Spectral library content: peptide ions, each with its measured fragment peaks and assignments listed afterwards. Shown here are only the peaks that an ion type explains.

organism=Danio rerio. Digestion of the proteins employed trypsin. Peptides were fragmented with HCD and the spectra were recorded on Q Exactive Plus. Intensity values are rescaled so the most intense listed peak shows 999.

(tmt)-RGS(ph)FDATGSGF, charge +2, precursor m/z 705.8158
	120.081 678 "imm(F)"
	166.086 687 "y1"
	223.107 669 "y2"
	230.169 523 "whole tag"
	310.139 128 "y3"
	349.149 268 "y4-H2O"
	367.160 80 "y4"
	386.270 109 "b1"
	387.708 829 "b5-H3PO4^2"
	423.225 179 "b6-H3PO4^2"
	436.695 999 "b5^2"
	468.207 108 "y5"
	472.214 267 "b6^2"
	473.749 152 "b7-H3PO4^2"
	502.260 335 "b8-H3PO4^2"
	512.312 363 "b3-H3PO4"
	513.732 449 "b7-H2O^2"
	542.242 181 "b8-H2O^2"
	545.776 306 "b9-H3PO4^2"
	551.247 84 "b8^2"
	574.286 411 "b10-H3PO4^2"
	585.759 318 "b9-H2O^2"
	614.268 157 "b10-H2O^2"
	659.379 90 "b4-H3PO4"
	696.804 135 "parent-H2O^2"
	774.406 369 "b5-H3PO4"
	845.441 120 "b6-H3PO4"
	872.381 164 "b5"
	946.492 79 "b7-H3PO4"
	1003.514 76 "b8-H3PO4"
Assignment confidence: 99%